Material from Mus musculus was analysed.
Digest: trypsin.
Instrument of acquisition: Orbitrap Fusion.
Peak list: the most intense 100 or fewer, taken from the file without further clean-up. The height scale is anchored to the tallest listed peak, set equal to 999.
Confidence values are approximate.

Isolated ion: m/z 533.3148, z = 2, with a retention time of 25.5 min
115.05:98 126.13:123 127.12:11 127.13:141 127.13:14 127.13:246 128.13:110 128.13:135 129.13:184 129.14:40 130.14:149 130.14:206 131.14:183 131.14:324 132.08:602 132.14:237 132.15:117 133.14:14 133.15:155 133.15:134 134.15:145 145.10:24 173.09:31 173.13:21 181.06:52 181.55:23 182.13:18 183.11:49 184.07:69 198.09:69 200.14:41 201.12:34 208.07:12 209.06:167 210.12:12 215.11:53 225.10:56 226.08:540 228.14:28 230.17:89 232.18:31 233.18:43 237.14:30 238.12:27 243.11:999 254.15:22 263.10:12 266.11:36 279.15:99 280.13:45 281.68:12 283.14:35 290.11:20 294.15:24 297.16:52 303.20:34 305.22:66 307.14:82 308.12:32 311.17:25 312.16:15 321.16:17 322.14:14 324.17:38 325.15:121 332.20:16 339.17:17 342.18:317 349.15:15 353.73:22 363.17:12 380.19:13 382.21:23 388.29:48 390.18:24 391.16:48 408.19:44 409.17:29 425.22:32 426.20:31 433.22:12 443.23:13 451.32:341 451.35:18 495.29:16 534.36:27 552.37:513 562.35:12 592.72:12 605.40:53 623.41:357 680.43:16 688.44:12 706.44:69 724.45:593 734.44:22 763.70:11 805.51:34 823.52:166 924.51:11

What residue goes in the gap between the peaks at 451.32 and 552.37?
The gap is 101.05, which matches threonine (T), residue mass 101.05.

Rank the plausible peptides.
- NQVTATK[TMTpro]: confident, 98%

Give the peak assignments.
126.13 tag reporter
127.12 tag reporter
127.13 tag reporter
127.13 tag reporter
127.13 tag reporter
128.13 tag reporter
128.13 tag reporter
129.13 tag reporter
129.14 tag reporter
130.14 tag reporter
130.14 tag reporter
131.14 tag reporter
131.14 tag reporter
132.14 tag reporter
132.15 tag reporter
133.14 tag reporter
133.15 tag reporter
133.15 tag reporter
134.15 tag reporter
145.10 int. TA-CO
173.09 int. TA
173.13 int. VT-CO
183.11 int. VT-H2O
200.14 int. QV-CO
201.12 int. VT
215.11 a2+
225.10 b2-H2O+
226.08 b2-NH3+
228.14 int. QV
243.11 b2+
305.22 whole tag
324.17 b3-H2O+
325.15 b3-NH3+
342.18 b3+
353.73 y4-H2O++
425.22 b4-H2O+
426.20 b4-NH3+
443.23 b4+
451.32 y1+
534.36 y2-H2O+
552.37 y2+
605.40 y3-H2O+
623.41 y3+
706.44 y4-H2O+
724.45 y4+
805.51 y5-H2O+
823.52 y5+

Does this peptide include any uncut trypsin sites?
No missed sites.

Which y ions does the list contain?
y1, y2, y3, y4 and y5.

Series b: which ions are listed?
b2, b3 and b4.

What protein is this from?
Dihydrolipoyl dehydrogenase, mitochondrial (Dld, O08749), residues 160 to 166.